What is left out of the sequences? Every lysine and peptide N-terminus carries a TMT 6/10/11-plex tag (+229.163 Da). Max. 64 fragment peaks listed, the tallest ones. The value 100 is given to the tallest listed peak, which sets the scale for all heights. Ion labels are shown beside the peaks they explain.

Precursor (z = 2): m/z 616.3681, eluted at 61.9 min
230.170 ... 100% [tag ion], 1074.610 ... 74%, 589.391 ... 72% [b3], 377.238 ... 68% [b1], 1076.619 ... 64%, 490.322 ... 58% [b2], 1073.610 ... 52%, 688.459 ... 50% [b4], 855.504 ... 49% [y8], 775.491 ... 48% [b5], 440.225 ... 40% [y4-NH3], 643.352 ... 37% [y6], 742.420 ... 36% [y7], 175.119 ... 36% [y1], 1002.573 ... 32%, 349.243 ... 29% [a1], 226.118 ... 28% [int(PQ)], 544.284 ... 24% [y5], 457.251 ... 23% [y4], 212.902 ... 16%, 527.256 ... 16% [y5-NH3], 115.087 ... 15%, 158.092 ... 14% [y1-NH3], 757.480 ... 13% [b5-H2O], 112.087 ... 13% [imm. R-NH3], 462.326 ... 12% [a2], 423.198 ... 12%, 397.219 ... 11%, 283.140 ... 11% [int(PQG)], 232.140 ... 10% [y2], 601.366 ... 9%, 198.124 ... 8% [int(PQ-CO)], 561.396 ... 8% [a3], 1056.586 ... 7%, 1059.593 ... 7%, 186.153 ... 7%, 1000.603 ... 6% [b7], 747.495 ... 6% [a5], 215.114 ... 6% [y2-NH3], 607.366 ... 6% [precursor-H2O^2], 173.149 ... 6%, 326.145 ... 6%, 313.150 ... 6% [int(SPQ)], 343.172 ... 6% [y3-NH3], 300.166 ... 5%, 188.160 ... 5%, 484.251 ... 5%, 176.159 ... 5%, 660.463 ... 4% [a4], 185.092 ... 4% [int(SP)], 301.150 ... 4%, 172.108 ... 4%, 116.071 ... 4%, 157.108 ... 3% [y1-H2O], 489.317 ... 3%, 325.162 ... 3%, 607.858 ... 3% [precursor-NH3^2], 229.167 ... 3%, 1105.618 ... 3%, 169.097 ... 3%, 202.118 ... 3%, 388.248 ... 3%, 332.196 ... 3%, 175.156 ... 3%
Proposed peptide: FLVVSPQGR
ID confidence: near certain
PTMs: only the fixed ones
Molecular formula: C54[13C]4H95N14[15N]O14
Calculated mass: 1230.7287 Da
Precursor error: -5.8 ppm
Protein: phosphorylase kinase (PHKG1, A0A9L0QY46)
Protein positions: 268-276
Organism: Equus caballus
Precursor neutral mass: 1230.722 Da
Stretches of unproven order: P6-Q7

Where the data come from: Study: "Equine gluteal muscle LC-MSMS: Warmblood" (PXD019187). Sample source (organism): Equus caballus. Experimental condition: strain: Warmblood; material: gluteus medius muscle; mixed groups: myofibrillar myopathy and control horses in one TMT10 set; extract: RIPA buffer protein extract, tryptic peptides. Digestion protease: trypsin. Which instrument? Q Exactive HF.